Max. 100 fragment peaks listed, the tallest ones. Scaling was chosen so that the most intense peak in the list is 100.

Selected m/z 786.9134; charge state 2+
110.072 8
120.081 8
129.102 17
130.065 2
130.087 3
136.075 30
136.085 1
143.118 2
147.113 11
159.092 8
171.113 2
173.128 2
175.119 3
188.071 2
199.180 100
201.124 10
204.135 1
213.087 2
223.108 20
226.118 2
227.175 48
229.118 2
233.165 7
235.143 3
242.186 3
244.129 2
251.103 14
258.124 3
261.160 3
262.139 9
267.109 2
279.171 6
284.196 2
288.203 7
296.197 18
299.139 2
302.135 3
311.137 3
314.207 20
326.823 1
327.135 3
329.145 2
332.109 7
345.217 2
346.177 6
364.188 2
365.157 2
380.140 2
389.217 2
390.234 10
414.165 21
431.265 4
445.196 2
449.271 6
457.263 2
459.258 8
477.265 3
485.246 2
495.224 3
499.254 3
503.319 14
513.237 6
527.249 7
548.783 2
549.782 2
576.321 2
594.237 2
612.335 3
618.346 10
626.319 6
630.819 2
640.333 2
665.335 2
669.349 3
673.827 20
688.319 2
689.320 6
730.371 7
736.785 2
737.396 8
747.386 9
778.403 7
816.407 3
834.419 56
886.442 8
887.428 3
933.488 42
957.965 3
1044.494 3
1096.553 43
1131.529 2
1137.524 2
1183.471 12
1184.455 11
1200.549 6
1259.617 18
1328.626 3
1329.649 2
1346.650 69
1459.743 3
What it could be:
  IISYYVSEDLKDK (confidence 0.99)
Mods: none | Molecular formula: C72H113N15O24 | Monoisotopic mass: 1571.8083 Da | Error: +2.5 ppm | Explained intensity: 78% | From protein: Switch-associated protein 70 (SWAP70, Q9UH65) | Protein positions: 238-250 | Taxon: Homo sapiens | Residues the ladder does not order: none
Marked peaks:
y1-H2O: 129.102
y1-NH3: 130.087
Imm-Y: 136.075
y1: 147.113
int. IS-CO: 173.128
a2: 199.180
int. IS: 201.124
int. SY-CO: 223.108
b2: 227.175
int. DL: 229.118
int. LK: 242.186
y2-H2O: 244.129
int. SY: 251.103
y2: 262.139
b3-H2O: 296.197
int. YY-CO: 299.139
b3: 314.207
int. YY: 327.135
int. SED: 332.109
int. ISY-H2O: 346.177
int. ISY: 364.188
y3: 390.234
int. SYY: 414.165
int. SEDL: 445.196
b4-H2O: 459.258
b4: 477.265
y4: 503.319
int. SYYV: 513.237
int. ISYY: 527.249
y9++: 548.783
a5: 612.335
y5: 618.346
b5: 640.333
y11++: 673.827
y12++: 730.371
y6: 747.386
precursor-NH3++: 778.403
y7-H2O: 816.407
y7: 834.419
y8: 933.488
y9: 1096.553
y10: 1259.617
y11-H2O: 1328.626
y11: 1346.650
y12: 1459.743

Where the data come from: The sample was sourced from Homo sapiens. The sample: material: peripheral blood mononuclear cell nuclear extract; treatment: none (nuclear proteome); extract: nuclear extract, FASP digest; method: label-free, SAX fractionation; fraction: SAX pH 6. The peptide ions were fragmented by HCD.